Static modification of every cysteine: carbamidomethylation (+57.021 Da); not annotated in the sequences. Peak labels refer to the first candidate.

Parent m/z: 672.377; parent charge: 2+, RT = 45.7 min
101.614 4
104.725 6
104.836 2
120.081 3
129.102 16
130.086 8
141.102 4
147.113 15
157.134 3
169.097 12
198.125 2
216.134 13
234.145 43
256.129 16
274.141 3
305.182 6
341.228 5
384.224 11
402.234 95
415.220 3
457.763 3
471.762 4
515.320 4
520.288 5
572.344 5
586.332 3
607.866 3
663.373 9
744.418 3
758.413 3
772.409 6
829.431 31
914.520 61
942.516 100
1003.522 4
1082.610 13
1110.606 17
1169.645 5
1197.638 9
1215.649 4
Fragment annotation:
* 942.516 = b(9)
* 402.234 = y(4)
* 914.520 = a(9)
* 234.145 = y(2)
* 829.431 = b(8)
* 1110.606 = b(11)
* 129.102 = y(1)-H2O
* 256.129 = internal PAS
* 147.113 = y(1)
* 1082.610 = a(11)
* 216.134 = y(2)-H2O
* 169.097 = internal PA
* 384.224 = y(4)-H2O
* 1197.638 = b(12)
* 663.373 = p-H2O 2+
* 130.086 = y(1)-NH3
* 305.182 = y(3)
* 772.409 = b(7)
* 520.288 = b(10) 2+
* 341.228 = b(3)
* 572.344 = y(6)
* 1169.645 = a(12)
* 141.102 = internal PA-CO
* 1003.522 = y(10)
* 515.320 = y(5)
* 471.762 = b(9) 2+
* 744.418 = a(7)
* 415.220 = b(8) 2+
* 758.413 = y(7)
* 586.332 = b(6)
* 157.134 = a(2)
Best match: ALRGTSWGLPASK (prob. 99%)
Formula: C60H98N18O17
Calculated monoisotopic mass: 1342.7357 Da
Intensity explained: 95%
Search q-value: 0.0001
Protein: Tenascin-X (TNXB, P22105)
Protein positions: 822-834
Residues the ladder does not order: A1-R3, G4-S6

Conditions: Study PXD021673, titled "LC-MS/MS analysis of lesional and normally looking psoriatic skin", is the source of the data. Derived from Homo sapiens. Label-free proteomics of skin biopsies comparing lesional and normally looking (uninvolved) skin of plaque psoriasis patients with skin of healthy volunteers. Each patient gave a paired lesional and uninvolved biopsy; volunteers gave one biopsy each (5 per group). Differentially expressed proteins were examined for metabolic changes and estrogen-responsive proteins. The sample: material: healthy skin; clinical group: healthy volunteer. Digestion was done with trypsin. MS2 spectra: HCD, acquired on Q Exactive.